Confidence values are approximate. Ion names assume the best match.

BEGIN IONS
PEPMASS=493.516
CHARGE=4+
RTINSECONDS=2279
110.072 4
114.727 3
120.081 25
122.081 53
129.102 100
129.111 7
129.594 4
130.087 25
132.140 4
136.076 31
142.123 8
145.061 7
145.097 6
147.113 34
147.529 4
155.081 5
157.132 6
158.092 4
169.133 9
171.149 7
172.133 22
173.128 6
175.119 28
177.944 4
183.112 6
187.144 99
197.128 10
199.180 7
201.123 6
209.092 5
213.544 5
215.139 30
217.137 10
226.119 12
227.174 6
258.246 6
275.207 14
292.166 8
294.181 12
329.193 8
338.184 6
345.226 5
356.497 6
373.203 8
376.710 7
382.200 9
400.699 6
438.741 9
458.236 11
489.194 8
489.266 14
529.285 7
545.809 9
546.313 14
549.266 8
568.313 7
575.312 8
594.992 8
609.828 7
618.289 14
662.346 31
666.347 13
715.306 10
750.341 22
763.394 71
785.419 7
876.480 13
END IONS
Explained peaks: 147.113 = y1 +K, 275.207 = y2 +K, 575.312 = y5 +GQD, 662.346 = y6 +S, 763.394 = y7 +T, 382.200 = y7²⁺, 876.480 = y8 +I, 438.741 = y8²⁺, 489.266 = y9²⁺ +T, 545.809 = y10²⁺ +L, 129.102 = y1-H2O, 130.087 = y1-NH3, 129.594 = y2-NH3²⁺, 209.092 = b2-H2O, 549.266 = b5-H2O, 750.341 = b7-H2O
Putative peptide: EPKPDSNLLTITSGQDKK (probable, 90%)
Modified residues: none
From protein: Protein AF-9 (MLLT3, P42568)
Position in protein: 262-279
Protein's organism: Homo sapiens

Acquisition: The origin of the sample is Homo sapiens. Protein cleavage by trypsin. Tandem mass spectra were obtained by HCD.